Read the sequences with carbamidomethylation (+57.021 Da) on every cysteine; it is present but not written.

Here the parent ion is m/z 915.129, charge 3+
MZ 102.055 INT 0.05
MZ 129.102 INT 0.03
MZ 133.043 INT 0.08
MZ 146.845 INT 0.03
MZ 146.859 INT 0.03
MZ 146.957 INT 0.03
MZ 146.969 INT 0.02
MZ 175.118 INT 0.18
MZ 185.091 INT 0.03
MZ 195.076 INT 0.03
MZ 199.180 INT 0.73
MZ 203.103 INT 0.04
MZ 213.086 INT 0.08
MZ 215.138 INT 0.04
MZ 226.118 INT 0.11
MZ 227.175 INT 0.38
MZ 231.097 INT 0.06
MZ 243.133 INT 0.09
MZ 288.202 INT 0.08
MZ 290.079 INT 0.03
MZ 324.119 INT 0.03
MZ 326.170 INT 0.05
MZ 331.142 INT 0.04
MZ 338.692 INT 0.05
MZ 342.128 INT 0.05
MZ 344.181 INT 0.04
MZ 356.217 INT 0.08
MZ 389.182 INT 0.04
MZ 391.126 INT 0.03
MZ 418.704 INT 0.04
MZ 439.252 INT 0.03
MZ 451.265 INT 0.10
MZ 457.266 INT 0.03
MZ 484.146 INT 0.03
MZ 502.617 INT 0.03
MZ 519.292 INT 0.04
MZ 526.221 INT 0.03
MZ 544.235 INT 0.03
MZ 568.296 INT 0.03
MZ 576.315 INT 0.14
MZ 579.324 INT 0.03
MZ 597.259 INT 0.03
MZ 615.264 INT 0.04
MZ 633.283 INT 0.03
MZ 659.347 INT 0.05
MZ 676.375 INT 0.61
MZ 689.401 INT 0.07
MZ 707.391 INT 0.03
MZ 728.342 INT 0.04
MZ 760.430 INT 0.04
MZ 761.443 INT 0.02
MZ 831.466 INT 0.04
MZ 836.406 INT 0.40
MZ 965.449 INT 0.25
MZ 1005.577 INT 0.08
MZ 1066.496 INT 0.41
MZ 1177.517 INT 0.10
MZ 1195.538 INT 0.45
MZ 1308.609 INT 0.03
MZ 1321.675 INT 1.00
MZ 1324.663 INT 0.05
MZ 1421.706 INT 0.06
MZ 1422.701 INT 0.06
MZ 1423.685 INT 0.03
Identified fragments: nothing assigned
Best candidate: unidentified
Observed mass: 2742.365 Da

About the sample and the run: Organisms in this study: Mycobacterium tuberculosis and Homo sapiens. Conditions of this sample: extract: FASP tryptic digest. The peptides come from proteins digested with trypsin. These are HCD spectra acquired on Q Exactive.